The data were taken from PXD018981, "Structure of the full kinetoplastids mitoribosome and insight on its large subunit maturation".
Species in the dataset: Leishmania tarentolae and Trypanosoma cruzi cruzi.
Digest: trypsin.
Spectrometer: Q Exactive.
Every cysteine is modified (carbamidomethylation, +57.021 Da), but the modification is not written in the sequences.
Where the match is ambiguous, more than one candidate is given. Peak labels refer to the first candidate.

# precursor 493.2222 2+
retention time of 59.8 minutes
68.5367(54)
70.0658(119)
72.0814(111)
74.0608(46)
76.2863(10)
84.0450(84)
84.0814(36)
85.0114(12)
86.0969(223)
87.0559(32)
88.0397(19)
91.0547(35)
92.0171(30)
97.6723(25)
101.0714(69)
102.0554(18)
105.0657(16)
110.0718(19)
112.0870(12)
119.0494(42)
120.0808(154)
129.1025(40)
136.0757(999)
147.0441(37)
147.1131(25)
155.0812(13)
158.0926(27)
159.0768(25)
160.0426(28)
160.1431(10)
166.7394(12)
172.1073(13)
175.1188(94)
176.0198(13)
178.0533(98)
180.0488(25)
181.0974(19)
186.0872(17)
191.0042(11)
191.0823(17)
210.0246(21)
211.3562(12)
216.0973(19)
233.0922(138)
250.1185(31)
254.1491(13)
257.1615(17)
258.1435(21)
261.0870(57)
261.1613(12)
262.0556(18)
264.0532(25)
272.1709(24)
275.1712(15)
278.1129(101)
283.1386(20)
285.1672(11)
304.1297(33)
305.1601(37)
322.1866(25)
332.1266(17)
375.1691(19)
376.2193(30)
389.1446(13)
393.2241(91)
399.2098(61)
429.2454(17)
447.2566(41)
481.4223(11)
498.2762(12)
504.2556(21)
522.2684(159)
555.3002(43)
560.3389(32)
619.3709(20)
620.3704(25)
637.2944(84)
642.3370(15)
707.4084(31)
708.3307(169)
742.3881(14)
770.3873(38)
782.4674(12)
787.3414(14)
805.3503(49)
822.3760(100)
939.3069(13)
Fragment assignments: 175.1188 is y1 +R, 322.1866 is y2 +F, 393.2241 is y3 +A, 522.2684 is y4 +E, 637.2944 is y5 +D, 708.3307 is y6 +A, 822.3760 is y7 +N, 278.1129 is b2 +YN, 158.0926 is y1-NH3, 305.1601 is y2-NH3, 504.2556 is y4-H2O, 805.3503 is y7-NH3, 261.0870 is b2-NH3, 332.1266 is b3-NH3, 250.1185 is a2, 186.0872 is int. NA, 84.0450 is imm E-H2O, 87.0559 is imm N, 88.0397 is imm D, 102.0554 is imm E, 112.0870 is imm R-NH3, 120.0808 is imm F, 136.0757 is imm Y
Best match: YNADEAFR
Confidence in the match: near certain, 99%
Chemical formula: C43H60N12O15
Precursor mass error: -0.3 ppm
Explained intensity: 53%
Bonds covered: 7 of 7
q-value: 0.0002
Protein: Uncharacterized protein (LtaPh_3315600, A0A640KQV2)
Order not fixed by the main ion series: none